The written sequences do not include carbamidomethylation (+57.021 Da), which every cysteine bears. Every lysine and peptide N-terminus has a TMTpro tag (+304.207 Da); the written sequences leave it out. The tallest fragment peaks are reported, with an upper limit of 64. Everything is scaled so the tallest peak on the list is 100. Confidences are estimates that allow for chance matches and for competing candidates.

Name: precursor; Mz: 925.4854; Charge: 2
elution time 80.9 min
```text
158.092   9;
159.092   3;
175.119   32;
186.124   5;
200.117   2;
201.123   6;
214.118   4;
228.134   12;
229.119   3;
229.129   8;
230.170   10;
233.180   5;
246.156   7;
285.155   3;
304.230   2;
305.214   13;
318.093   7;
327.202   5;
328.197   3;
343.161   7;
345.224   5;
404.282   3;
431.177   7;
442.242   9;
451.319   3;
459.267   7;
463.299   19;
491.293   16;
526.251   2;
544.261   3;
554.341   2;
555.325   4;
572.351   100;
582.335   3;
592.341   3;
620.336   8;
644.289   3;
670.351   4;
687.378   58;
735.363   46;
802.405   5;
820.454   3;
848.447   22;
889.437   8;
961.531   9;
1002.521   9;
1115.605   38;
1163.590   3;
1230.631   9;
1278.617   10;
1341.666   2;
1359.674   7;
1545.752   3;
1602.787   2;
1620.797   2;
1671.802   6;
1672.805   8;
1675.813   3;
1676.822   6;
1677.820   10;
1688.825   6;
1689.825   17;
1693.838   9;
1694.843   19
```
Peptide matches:
1. WEDILSDDINVAR (confidence 99%)
Mods: only the fixed ones
Theoretical neutral mass: 1848.9542 Da
Error: +1.1 ppm
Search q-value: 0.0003
Interpreted peaks: 158.092 y1-NH3, 159.092 imm. W, 175.119 y1, 186.124 int. NV-CO, 201.123 int. LS, 214.118 int. NV, 228.134 int. IN, 229.119 int. DI, 229.129 y2-NH3, 246.156 y2, 285.155 int. NVA, 305.214 tag ion, 318.093 int. SDD, 327.202 int. INV, 328.197 y3-NH3, 343.161 int. DIN, 345.224 y3, 431.177 int. LSDD, 442.242 y4-NH3, 459.267 y4, 463.299 a1, 491.293 b1, 555.325 y5-NH3, 572.351 y5, 592.341 a2, 620.336 b2, 670.351 y6-NH3, 687.378 y6, 735.363 b3, 802.405 y7, 820.454 a4, 848.447 b4, 889.437 y8, 961.531 b5, 1002.521 y9, 1115.605 y10, 1163.590 b7, 1230.631 y11, 1278.617 b8, 1341.666 y12-H2O, 1359.674 y12

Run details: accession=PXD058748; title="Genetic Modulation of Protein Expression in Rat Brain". The sample was prepared from Rattus norvegicus. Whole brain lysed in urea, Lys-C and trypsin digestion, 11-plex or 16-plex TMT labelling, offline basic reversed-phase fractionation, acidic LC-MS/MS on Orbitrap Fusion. Experimental condition: material: whole brain. Protease for the digest: trypsin. Acquired on Orbitrap Fusion with HCD.